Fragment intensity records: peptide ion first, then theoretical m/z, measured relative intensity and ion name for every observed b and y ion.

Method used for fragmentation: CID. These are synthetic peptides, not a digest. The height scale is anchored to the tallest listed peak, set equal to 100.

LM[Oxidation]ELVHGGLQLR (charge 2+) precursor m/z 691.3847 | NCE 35
261.127 Th / 6 [b(2)]
288.203 Th / 4 [y(2)]
390.169 Th / 24 [b(3)]
416.262 Th / 6 [y(3)]
427.215 Th / 2 [b(8)(2+)]
483.758 Th / 4 [b(9)(2+)]
503.253 Th / 24 [b(4)]
529.346 Th / 6 [y(4)]
547.787 Th / 4 [b(10)(2+)]
561.325 Th / 18 [y(10)(2+)]
586.367 Th / 14 [y(5)]
602.322 Th / 8 [b(5)]
604.329 Th / 4 [b(11)(2+)]
634.843 Th / 22 [y(11)(2+)]
643.389 Th / 70 [y(6)]
739.381 Th / 28 [b(6)]
780.448 Th / 100 [y(7)]
796.402 Th / 6 [b(7)]
853.424 Th / 4 [b(8)]
879.516 Th / 36 [y(8)]
966.508 Th / 8 [b(9)]
992.600 Th / 10 [y(9)]
1094.566 Th / 6 [b(10)]
1121.643 Th / 24 [y(10)]
1207.650 Th / 10 [b(11)]

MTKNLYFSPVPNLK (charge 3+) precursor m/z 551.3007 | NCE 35
233.095 Th / 2 [b(2)]
334.211 Th / 38 [y(6)(2+)]
361.190 Th / 1 [b(3)]
376.194 Th / 11 [b(6)(2+)]
377.727 Th / 45 [y(7)(2+)]
449.728 Th / 22 [b(7)(2+)]
451.261 Th / 17 [y(8)(2+)]
471.293 Th / 31 [y(4)]
475.233 Th / 5 [b(4)]
493.244 Th / 37 [b(8)(2+)]
532.792 Th / 13 [y(9)(2+)]
541.771 Th / 12 [b(9)(2+)]
570.361 Th / 7 [y(5)]
588.317 Th / 6 [b(5)]
589.334 Th / 3 [y(10)(2+)]
591.305 Th / 7 [b(10)(2+)]
667.414 Th / 100 [y(6)]
696.853 Th / 2 [b(12)(2+)]
710.403 Th / 9 [y(12)(2+)]
751.381 Th / 28 [b(6)]
753.395 Th / 6 [b(13)(2+)]
754.446 Th / 34 [y(7)]
760.927 Th / 8 [y(13)(2+)]
898.449 Th / 18 [b(7)]
901.514 Th / 14 [y(8)]
985.481 Th / 16 [b(8)]

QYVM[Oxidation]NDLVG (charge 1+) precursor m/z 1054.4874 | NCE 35
652.276 Th / 2 [b(5)]
664.297 Th / 13 [y(6)]
763.365 Th / 9 [y(7)]
767.303 Th / 2 [b(6)]
880.387 Th / 36 [b(7)]
926.429 Th / 3 [y(8)]
979.455 Th / 100 [b(8)]

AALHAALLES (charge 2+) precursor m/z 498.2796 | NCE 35
235.092 Th / 7 [y(2)]
348.177 Th / 6 [y(3)]
381.237 Th / 9 [b(8)(2+)]
393.224 Th / 2 [b(4)]
427.243 Th / 1 [y(8)(2+)]
445.758 Th / 100 [b(9)(2+)]
461.261 Th / 4 [y(4)]
462.761 Th / 3 [y(9)(2+)]
464.262 Th / 2 [b(5)]
535.299 Th / 5 [b(6)]
603.335 Th / 1 [y(6)]
648.383 Th / 18 [b(7)]
761.467 Th / 38 [b(8)]
890.509 Th / 12 [b(9)]

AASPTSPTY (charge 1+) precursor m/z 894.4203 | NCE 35
283.129 Th / 1 [y(2)]
380.182 Th / 18 [y(3)]
467.214 Th / 10 [y(4)]
515.246 Th / 27 [b(6)]
612.299 Th / 2 [b(7)]
665.314 Th / 100 [y(6)]
713.346 Th / 14 [b(8)]
752.346 Th / 49 [y(7)]

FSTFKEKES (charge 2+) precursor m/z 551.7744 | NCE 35
235.092 Th / 17 [y(2)]
310.666 Th / 1 [y(5)(2+)]
336.155 Th / 2 [b(3)]
363.187 Th / 9 [y(3)]
370.684 Th / 2 [b(6)(2+)]
384.200 Th / 4 [y(6)(2+)]
434.724 Th / 64 [y(7)(2+)]
478.240 Th / 38 [y(8)(2+)]
483.224 Th / 9 [b(4)]
492.230 Th / 14 [y(4)]
499.253 Th / 100 [b(8)(2+)]
611.319 Th / 5 [b(5)]
620.325 Th / 29 [y(5)]
740.361 Th / 17 [b(6)]
767.393 Th / 36 [y(6)]
868.441 Th / 74 [y(7)]
955.473 Th / 10 [y(8)]
997.499 Th / 2 [b(8)]